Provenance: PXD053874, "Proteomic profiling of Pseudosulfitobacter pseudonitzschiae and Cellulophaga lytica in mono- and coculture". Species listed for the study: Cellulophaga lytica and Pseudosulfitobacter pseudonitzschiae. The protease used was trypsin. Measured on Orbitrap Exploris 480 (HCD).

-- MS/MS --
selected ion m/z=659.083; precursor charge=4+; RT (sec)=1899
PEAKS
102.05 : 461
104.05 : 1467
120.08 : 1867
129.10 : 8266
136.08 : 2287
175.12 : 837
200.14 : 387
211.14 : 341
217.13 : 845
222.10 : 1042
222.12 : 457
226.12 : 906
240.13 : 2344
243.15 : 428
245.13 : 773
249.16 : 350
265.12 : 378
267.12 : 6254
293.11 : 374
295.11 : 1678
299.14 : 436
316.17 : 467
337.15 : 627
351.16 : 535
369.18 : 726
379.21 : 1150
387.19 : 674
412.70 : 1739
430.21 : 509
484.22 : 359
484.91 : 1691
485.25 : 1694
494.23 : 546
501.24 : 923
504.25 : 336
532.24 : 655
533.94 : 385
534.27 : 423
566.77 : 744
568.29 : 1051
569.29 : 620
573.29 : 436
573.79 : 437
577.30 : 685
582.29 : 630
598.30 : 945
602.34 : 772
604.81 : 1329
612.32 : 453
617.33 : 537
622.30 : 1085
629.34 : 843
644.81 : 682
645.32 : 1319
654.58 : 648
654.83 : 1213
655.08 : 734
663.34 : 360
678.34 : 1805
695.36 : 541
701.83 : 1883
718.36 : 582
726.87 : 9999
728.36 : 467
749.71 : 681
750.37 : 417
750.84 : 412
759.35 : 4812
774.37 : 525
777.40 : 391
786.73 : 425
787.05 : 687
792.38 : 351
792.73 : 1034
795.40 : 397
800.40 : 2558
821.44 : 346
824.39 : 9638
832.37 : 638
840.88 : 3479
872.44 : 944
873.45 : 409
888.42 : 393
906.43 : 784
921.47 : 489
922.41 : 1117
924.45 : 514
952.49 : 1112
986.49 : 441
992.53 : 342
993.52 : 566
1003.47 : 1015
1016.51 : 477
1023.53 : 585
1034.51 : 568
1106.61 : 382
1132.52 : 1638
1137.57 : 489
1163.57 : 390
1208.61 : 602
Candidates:
  EKEYLENKFPFANAKPEFFER: 0.99
Modified residues: none
Formula: C124H177N29O35
Calculated mass: 2632.2962 Da
Intensity explained: 59%
Source protein: GTP cyclohydrolase (Celly_2723, F0RAH7)
Residues: 166-186
Species: Cellulophaga lytica
Measured neutral mass: 2632.303 Da
Peaks accounted for: 102.05 a1; 120.08 imm(F); 136.08 imm(Y); 175.12 y1; 200.14 internal-AK; 217.13 internal-FP-28; 226.12 y3^2; 240.13 b2-18; 243.15 internal-NK; 245.13 internal-FP; 265.12 internal-EY-28; 267.12 b4-17^2; 293.11 internal-EY; 316.17 internal-PFA; 369.18 b3-18; 387.19 b3; 412.70 y6^2; 430.21 internal-PFAN; 484.91 y12^3; 485.25 y12^3 iso1; 501.24 internal-PFANA; 532.24 b4-18; 533.94 y13^3; 534.27 y13^3 iso1; 569.29 y9^2; 582.29 b9-18^2; 598.30 y4; 604.81 y10^2; 629.34 internal-PFANAK; 654.58 precursor-18^4; 654.83 precursor-17^4; 655.08 precursor-17^4 iso1; 663.34 b5; 678.34 y11^2; 695.36 y17^3; 718.36 y12-17^2; 726.87 y12^2; 728.36 b18^3; 749.71 y18^3; 774.37 b6-18; 777.40 b19^3; 792.38 b6; 792.73 y19^3; 800.40 y13^2; 824.39 y6; 888.42 b7-18; 921.47 y15^2; 952.49 y7; 1016.51 b8-18; 1023.53 y8; 1034.51 b8; 1137.57 y9; 1163.57 b9-18; 1208.61 y10
Likely co-fragmented peptide: MYYDNGVEMIHQDFGR, 3+, precursor 658.96. Ions: 295.11 b2; 379.21 y3; 494.23 y4; 622.30 y5; 759.35 y6; 872.44 y7; 1003.47 y8; 1132.52 y9